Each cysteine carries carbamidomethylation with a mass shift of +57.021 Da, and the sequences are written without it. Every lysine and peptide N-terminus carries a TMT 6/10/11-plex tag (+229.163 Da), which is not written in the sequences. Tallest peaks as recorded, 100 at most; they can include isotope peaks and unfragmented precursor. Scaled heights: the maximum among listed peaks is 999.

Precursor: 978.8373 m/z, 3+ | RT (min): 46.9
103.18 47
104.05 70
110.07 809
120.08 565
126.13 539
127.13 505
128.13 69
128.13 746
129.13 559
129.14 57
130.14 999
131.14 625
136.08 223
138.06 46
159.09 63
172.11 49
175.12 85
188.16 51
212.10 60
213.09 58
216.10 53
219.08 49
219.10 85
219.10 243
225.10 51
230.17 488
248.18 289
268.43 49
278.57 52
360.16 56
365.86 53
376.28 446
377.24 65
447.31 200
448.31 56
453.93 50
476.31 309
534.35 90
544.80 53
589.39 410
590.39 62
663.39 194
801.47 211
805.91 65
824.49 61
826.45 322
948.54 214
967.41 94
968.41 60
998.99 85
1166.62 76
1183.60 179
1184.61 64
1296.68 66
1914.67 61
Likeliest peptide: FVIPDFMSFTSHIDELYESAK - firm
PTMs: only the fixed ones | Monoisotopic mass: 2933.4927 Da | Mass error: -0.9 ppm | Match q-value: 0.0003 | Taxon: Homo sapiens | Stretches of unproven order: P4-D5, M7-S8, F9-H12, D14-L16
Identified fragments:
104.05 → immonium M
110.07 → immonium H
120.08 → immonium F
126.13 → tag reporter
127.13 → tag reporter
128.13 → tag reporter
128.13 → tag reporter
129.13 → tag reporter
129.14 → tag reporter
130.14 → tag reporter
131.14 → tag reporter
136.08 → immonium Y
213.09 → internal PD
219.08 → internal MS
225.10 → internal SH
230.17 → whole tag
360.16 → internal PDF
376.28 → y1
377.24 → b1
447.31 → y2
448.31 → y2+i
476.31 → b2
534.35 → y3
589.39 → b3
590.39 → b3+i
663.39 → y4
801.47 → b5
826.45 → y5
948.54 → b6
1166.62 → b8
1183.60 → y8
1184.61 → y8+i
1296.68 → y9

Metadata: Species sampled: Homo sapiens. The proteins had been digested by trypsin. MS2 fragmentation method: HCD.